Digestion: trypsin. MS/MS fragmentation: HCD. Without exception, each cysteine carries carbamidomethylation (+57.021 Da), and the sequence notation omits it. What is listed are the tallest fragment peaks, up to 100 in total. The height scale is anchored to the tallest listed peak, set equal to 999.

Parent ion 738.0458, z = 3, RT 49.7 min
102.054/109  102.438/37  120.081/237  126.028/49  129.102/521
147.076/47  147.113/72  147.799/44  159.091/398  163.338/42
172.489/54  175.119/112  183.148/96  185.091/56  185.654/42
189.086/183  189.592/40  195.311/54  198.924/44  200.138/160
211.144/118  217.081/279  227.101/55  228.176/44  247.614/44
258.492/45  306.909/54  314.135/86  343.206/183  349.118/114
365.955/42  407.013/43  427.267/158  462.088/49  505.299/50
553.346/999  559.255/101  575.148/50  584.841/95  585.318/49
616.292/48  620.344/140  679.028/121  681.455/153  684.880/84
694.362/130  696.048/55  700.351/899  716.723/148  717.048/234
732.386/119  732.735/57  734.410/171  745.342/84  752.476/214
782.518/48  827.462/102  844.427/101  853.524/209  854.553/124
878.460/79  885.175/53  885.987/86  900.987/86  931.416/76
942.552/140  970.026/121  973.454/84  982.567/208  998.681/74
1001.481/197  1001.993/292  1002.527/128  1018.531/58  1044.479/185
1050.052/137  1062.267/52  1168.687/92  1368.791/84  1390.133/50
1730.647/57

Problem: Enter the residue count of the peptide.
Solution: 19 residues.

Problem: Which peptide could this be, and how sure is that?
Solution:
1. IPSNM[+15.9949]WVEAWETAKPIPAR (almost certain)

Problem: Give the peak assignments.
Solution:
102.05: imm. E
159.09: imm. W
175.12: y1+
183.15: a2+
211.14: b2+
343.21: y3+
349.12: internal SNM[+15.9949]
427.27: y8++
553.35: y5+
559.26: b5+
620.34: y11++
700.35: y18+++
734.41: y13++
745.34: b6+
752.48: y7+
853.52: y8+
973.45: b8+
982.57: y9+
1044.48: b9+